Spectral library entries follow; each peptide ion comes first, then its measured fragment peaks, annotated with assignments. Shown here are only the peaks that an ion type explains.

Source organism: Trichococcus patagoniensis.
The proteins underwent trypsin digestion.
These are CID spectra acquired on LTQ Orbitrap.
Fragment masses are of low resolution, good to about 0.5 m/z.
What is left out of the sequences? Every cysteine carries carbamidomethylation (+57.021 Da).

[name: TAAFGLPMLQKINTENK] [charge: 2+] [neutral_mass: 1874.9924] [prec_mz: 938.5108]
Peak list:
'1315.49','999' y11
'816.86','143' y14²⁺
'1316.57','138' y11 isotope
'543.13','117' b6-H2O
'1298.39','114' y11-NH3
'852.42','96' y15²⁺
'1271.45','95' b12
'1485.45','85' y13
'1297.37','75' y11-H2O
'929.40','61' parent-H2O²⁺
'974.30','57' y8
'743.24','55' y13²⁺
'561.14','50' b6
'846.09','46' y7
'430.15','45' b5-H2O
'1486.31','41' y13 isotope
'605.14','34' y5
'902.11','32' b9
'533.04','28' a6
'771.19','25' b8-H2O
'1632.78','24' y14
'1428.70','24' y12
'1030.22','24' b10
'847.19','22' y7 isotope
'1253.44','22' b12-H2O
'1272.48','20' b12 isotope
'1158.36','19' b11
Probability: 99%

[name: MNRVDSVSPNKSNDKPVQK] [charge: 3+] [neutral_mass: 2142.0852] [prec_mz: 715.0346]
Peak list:
'772.66','999' b14²⁺
'934.95','947' b17²⁺
'703.11','879' b6
'616.18','682' b5
'671.69','483' y12²⁺ or y18³⁺
'836.85','436' b15²⁺
'915.52','435' y8
'998.88','432' b18²⁺
'471.20','413' y4
'802.27','365' b7
'599.27','309' y5
'1228.62','309' b11
'1100.39','254' b10
'658.13','249' b12²⁺
'803.33','206' b7 isotope
'649.36','203' b12-H2O²⁺
Probability: 99%

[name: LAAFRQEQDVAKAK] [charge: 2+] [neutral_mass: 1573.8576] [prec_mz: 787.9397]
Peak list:
'1229.45','999' b11
'714.99','912' b13²⁺
'1059.46','908' b9
'779.13','551' parent-H2O²⁺
'1158.39','500' b10
'516.39','244' y5
'1230.60','211' b11 isotope
'816.23','183' b7
'530.26','153' b9²⁺
'1357.52','134' b12
'1159.48','125' b10 isotope
'944.44','112' b8
'1358.71','61' b12 isotope
'1212.36','56' b11-NH3
'759.39','50' y7
'559.32','35' b5
'998.42','35' y9-H2O
'1016.47','29' y9
'741.25','29' y7-H2O
'542.31','27' b5-NH3
Probability: 99%

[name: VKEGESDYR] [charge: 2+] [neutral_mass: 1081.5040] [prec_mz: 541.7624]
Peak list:
'338.22','999' y2
'855.15','922' y7
'745.19','907' b7
'726.00','210' y6
'746.24','131' b7 isotope
Probability: 95%